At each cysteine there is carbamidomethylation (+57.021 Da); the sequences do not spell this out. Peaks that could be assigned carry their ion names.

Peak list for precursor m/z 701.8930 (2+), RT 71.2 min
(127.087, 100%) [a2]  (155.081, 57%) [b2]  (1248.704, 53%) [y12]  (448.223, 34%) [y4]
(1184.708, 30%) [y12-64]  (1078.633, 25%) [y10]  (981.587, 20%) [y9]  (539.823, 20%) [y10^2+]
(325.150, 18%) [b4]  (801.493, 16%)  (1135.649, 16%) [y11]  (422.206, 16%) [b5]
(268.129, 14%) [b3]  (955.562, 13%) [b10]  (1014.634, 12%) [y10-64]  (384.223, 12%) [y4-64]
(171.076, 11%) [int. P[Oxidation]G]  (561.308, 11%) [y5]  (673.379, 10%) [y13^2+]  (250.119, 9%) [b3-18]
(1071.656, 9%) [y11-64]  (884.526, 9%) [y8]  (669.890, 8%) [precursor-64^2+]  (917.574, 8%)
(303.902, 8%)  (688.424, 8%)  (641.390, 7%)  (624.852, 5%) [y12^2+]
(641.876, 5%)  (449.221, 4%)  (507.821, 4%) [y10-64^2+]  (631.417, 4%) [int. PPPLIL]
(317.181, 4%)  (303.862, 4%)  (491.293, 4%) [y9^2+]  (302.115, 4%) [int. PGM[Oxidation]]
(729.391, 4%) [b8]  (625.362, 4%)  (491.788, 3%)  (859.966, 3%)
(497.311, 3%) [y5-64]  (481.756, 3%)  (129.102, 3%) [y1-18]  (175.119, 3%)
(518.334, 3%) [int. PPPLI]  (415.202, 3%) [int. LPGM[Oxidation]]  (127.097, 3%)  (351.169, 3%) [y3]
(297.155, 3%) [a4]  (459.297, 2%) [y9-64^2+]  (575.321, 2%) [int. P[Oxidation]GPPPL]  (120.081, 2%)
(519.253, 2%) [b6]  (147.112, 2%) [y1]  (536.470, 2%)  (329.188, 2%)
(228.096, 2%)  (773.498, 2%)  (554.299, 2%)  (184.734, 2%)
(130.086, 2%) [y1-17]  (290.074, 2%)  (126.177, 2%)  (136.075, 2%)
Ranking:
  GPP[Oxidation]GPPPLILPGM[Oxidation]K [uncertain]
  GPP[Oxidation]GPPPLILP[Oxidation]GMK [outside chance]
Positional isomers that this scan does not fully resolve.
From protein: Collagen alpha-2(IV) chain (Col4a2, P08122)
Position in protein: 969-982
Precursor neutral mass: 1401.771 Da

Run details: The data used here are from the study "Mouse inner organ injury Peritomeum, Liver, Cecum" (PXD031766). The analysed material came from Mus musculus. The sample: strain: C57BL/6J; genotype: wild type; material: peritoneum; site: distant wound; treatment: surface matrix labeling with NHS-biotin and distant injury; time: 24 hours post injury; extract: streptavidin pulldown of biotin-labeled matrix. Enzyme used for proteolysis: trypsin. These are HCD spectra acquired on Q Exactive HF.